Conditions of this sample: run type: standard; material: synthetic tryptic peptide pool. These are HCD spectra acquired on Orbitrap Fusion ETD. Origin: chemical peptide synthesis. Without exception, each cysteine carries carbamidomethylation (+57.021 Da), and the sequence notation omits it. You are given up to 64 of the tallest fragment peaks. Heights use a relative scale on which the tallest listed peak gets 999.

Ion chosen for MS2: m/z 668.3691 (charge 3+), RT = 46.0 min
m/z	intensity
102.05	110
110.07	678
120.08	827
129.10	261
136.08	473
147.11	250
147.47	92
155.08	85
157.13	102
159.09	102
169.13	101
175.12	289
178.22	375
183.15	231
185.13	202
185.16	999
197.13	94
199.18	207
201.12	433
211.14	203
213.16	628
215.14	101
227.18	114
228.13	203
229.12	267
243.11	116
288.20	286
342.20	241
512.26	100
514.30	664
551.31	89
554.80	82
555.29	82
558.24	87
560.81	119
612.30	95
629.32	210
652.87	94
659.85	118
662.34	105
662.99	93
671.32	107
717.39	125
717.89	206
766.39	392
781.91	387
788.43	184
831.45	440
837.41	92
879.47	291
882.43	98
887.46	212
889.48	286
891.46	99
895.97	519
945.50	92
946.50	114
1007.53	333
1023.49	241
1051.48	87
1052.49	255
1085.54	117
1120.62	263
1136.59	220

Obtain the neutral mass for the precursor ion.
Take the m/z, subtract 1.00728, multiply what remains by 3, and you get 2002.085 Da.

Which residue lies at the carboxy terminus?
R, arginine.

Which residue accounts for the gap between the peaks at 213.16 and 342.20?
Taking the difference yields 129.04, in agreement with glutamate (E), residue mass 129.04.

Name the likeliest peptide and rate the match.
IVEVEEALIQIHDPELR
Assignment confidence: 0.99

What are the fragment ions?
[(102.05, "imm. E"), (110.07, "imm. H"), (157.13, "int AL-28"), (175.12, "y1"), (185.13, "int AL"), (185.16, "a2"), (199.18, "int LI-28"), (201.12, "int VE-28"), (213.16, "b2"), (227.18, "int LI"), (229.12, "int VE"), (288.20, "y2"), (342.20, "b3"), (514.30, "y4"), (560.81, "y9^2"), (612.30, "y5-17"), (629.32, "y5"), (652.87, "y11^2"), (717.39, "y12^2"), (717.89, "y12^2 iso1"), (766.39, "y6"), (781.91, "y13^2"), (831.45, "y14^2"), (879.47, "y7"), (887.46, "y15-17^2"), (895.97, "y15^2"), (945.50, "y16^2"), (1007.53, "y8"), (1120.62, "y9")]

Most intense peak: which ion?
m/z 185.16 is assigned as a2, that is, the first 2 residues (IV), charge 1+, minus CO.

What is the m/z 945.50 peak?
At m/z 945.50 the ion is y16^2, which denotes the last 16 residues (VEVEEALIQIHDPELR), charge 2+.

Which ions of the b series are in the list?
b2 and b3.